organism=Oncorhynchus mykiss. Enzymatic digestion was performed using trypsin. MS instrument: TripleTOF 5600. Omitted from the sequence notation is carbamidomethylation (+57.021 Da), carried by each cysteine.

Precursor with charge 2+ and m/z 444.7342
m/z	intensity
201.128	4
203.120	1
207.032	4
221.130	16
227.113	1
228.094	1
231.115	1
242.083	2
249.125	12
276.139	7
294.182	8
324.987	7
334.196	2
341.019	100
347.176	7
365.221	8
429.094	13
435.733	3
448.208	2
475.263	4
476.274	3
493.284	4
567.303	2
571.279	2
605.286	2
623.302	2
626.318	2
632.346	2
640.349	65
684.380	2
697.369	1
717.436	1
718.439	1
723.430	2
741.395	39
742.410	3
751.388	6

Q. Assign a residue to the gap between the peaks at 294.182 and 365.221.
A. gap=71.039; residue=alanine (A); residue mass=71.037

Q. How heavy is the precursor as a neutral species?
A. It is 887.454 Da, since (m/z − 1.00728) × 2 gives that value.

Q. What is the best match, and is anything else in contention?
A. FTFQAFK, probability 99%

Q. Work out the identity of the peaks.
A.
ion	m/z
y2 +FK	294.182
y3 +A	365.221
y4 +Q	493.284
y5 +F	640.349
y6 +T	741.395
b2 +FT	249.125
b2-H2O	231.115
a2	221.130
precursor-H2O^2	435.733